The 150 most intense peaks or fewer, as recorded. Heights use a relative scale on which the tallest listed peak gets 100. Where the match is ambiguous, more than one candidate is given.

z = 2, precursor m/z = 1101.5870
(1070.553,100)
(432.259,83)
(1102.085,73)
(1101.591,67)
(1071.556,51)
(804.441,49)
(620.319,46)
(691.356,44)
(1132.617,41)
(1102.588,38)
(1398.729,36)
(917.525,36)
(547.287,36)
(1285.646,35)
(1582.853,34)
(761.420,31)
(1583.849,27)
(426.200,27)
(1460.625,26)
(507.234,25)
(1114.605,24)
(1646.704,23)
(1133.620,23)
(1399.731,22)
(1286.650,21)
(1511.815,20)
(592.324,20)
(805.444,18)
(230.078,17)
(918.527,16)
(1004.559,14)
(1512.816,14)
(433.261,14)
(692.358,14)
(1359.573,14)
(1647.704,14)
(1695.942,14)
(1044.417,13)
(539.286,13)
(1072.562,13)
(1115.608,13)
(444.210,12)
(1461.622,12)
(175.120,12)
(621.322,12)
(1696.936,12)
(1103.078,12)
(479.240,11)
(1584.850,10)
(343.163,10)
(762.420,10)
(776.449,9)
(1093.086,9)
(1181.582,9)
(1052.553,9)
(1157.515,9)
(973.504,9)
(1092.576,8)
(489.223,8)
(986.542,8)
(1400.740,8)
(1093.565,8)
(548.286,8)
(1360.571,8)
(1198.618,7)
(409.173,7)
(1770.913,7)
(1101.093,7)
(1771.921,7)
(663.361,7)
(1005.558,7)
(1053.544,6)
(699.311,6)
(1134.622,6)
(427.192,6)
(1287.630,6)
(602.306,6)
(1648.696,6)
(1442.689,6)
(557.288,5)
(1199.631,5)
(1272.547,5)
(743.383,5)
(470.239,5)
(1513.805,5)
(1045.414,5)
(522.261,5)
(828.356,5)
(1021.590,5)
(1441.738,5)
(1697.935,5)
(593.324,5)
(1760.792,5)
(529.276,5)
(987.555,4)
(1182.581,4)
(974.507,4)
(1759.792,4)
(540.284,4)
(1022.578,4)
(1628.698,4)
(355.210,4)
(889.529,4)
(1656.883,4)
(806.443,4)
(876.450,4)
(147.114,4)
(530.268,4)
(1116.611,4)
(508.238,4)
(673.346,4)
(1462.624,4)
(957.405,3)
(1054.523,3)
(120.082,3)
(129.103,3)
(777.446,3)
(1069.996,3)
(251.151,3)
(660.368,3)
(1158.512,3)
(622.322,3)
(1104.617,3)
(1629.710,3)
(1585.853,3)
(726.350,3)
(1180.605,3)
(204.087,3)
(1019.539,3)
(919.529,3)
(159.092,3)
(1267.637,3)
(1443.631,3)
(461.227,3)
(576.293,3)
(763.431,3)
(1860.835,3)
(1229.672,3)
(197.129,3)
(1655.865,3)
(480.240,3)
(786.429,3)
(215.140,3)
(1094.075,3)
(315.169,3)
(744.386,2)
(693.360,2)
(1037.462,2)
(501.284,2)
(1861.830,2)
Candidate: GGGPTHLAILSQPPDTIN(deam)GSLR
Estimated probability: 0.99
PTMs: deamidation on N18 | Elemental formula: C95H156N28O32 | Matched intensity: 77% | Order not fixed by the main ion series: G1-H6, G19-L21
Peak annotations: y1 at 175.12 | internal TI-H2O at 197.13 | internal TI at 215.14 | internal HL at 251.15 | y4 at 432.26 | y4 13C at 433.26 | a6 at 479.24 | a6 13C at 480.24 | b6-H2O at 489.22 | b6 at 507.23 | b6 13C at 508.24 | y5-H2O at 529.28 | y5 at 547.29 | y5 13C at 548.29 | a7 at 592.32 | a7 13C at 593.32 | b7-H2O at 602.31 | b7 at 620.32 | b7 13C at 621.32 | b7 13C2 at 622.32 | y6 at 660.37 | a8 at 663.36 | b8-H2O at 673.35 | b8 at 691.36 | b8 13C at 692.36 | b8 13C2 at 693.36 | y7 at 761.42 | y7 13C at 762.42 | a9 at 776.45 | a9 13C at 777.45 | b9-H2O at 786.43 | b9 at 804.44 | b9 13C at 805.44 | b9 13C2 at 806.44 | y8 at 876.45 | a10 at 889.53 | b10 at 917.53 | b10 13C at 918.53 | b10 13C2 at 919.53 | y9 at 973.50 | y9 13C at 974.51 | b11-H2O at 986.54 | b11 at 1004.56 | b11 13C at 1005.56 | y10-H2O at 1052.55 | y10 at 1070.55 | y10 13C at 1071.56 | y10 13C2 at 1072.56 | precursor-H2O++ at 1092.58 | precursor-H2O++ 13C at 1093.09 | precursor++ at 1101.59 | precursor++ 13C at 1102.09 | precursor++ 13C2 at 1102.59 | a12 at 1104.62 | b12-H2O at 1114.61 | b12-H2O 13C at 1115.61 | b12-H2O 13C2 at 1116.61 | b12 at 1132.62 | b12 13C at 1133.62 | b12 13C2 at 1134.62 | y11-H2O at 1180.61 | y11-NH3 at 1181.58 | y11-NH3 13C at 1182.58 | y11 at 1198.62 | y11 13C at 1199.63 | b13 at 1229.67 | y12-H2O at 1267.64 | y12 at 1285.65 | y12 13C at 1286.65 | y13 at 1398.73 | y13 13C at 1399.73 | y13 13C2 at 1400.74 | y14 at 1511.82 | y14 13C at 1512.82 | y15 at 1582.85 | y15 13C at 1583.85 | y15 13C2 at 1584.85 | y15 13C3 at 1585.85 | y16 at 1695.94 | y16 13C at 1696.94 | y16 13C2 at 1697.94 | b18 at 1770.91 | b18 13C at 1771.92

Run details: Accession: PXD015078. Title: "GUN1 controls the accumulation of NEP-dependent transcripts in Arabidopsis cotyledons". Source organism: Arabidopsis thaliana. Conditions of this sample: strain: Col-0; genotype: wild type; material: seedlings (cotyledons); treatment: lincomycin; time: 6 days after sowing; extract: soluble protein fraction. Proteolysis was carried out with trypsin. Source instrument: Q Exactive.